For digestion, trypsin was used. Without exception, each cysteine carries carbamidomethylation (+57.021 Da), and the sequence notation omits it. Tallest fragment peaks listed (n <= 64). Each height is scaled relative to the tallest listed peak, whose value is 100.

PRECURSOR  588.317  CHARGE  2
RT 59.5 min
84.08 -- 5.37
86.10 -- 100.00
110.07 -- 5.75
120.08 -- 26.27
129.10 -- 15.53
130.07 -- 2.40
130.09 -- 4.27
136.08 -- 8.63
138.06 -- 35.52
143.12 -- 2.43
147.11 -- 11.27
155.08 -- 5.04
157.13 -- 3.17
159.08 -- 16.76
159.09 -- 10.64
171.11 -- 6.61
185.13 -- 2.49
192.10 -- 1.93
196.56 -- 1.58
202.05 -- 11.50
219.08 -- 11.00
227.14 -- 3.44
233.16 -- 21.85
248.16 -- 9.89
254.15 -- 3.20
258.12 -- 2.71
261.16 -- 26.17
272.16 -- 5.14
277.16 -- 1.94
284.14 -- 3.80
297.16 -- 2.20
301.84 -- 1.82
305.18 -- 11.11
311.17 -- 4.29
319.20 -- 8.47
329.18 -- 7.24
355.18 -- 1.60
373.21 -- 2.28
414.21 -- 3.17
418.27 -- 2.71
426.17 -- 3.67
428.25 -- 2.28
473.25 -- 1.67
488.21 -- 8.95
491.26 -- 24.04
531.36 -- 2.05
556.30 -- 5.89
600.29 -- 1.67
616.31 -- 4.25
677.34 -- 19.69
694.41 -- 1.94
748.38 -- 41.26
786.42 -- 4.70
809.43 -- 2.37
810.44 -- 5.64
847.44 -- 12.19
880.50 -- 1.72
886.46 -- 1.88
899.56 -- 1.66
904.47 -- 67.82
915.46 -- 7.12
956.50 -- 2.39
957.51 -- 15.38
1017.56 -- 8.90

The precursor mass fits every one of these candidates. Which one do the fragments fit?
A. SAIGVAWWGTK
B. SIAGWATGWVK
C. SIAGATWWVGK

Chosen: A (SAIGVAWWGTK). b and y ions matched in the spectrum: 13 for A, 5 for B and 5 for C.

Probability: 0.99
Ions assigned: 84.08 is imm K-NH3 | 86.10 is imm L/I | 129.10 is y1-H2O | 130.09 is y1-NH3 | 143.12 is internal IG-CO | 147.11 is y1 | 157.13 is internal AI-CO | 159.08 is b2 | 159.09 is imm W | 171.11 is internal IG | 185.13 is internal AI | 248.16 is y2 | 254.15 is b3-H2O | 258.12 is internal AW | 272.16 is b3 | 305.18 is y3 | 311.17 is b4-H2O | 329.18 is b4 | 414.21 is internal GVAW | 428.25 is b5 | 473.25 is y4-H2O | 491.26 is y4 | 677.34 is y5 | 748.38 is y6 | 847.44 is y7 | 886.46 is y8-H2O | 904.47 is y8 | 1017.56 is y9